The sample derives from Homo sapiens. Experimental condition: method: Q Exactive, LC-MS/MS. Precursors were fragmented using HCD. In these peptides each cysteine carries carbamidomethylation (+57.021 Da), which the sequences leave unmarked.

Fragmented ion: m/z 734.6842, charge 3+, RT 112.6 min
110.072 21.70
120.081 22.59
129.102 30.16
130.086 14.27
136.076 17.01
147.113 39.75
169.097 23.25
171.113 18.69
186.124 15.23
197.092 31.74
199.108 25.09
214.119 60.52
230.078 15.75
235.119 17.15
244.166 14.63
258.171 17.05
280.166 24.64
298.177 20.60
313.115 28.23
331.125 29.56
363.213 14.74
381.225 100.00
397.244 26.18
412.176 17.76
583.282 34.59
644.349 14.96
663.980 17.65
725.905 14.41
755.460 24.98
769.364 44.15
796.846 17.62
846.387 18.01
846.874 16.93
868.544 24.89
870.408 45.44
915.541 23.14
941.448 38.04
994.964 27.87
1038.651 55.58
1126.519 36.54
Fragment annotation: {"imm(H)": 110.072, "y1-H2O": 129.102, "y1-NH3": 130.086, "y1": 147.113, "PT-CO internal": 171.113, "a2": 186.124, "b2-NH3": 197.092, "PT internal": 199.108, "b2": 214.119, "PH internal": 235.119, "PTV-H2O internal": 280.166, "PTV internal": 298.177, "y3-H2O": 363.213, "y3": 381.225, "PTVV internal": 397.244, "y5": 583.282, "y6": 769.364, "y14²⁺": 796.846, "y15²⁺": 846.387, "y7": 870.408, "y8": 941.448, "y18²⁺": 994.964, "y10": 1126.519}
Putative IDs: {"VNPTVVM[Oxidation]TSMGQATWSDPHK": "60%", "VNPTVVMTSM[Oxidation]GQATWSDPHK": "40%"}
From protein: L-xylulose reductase (DCXR, Q7Z4W1) | Position in protein: 177-196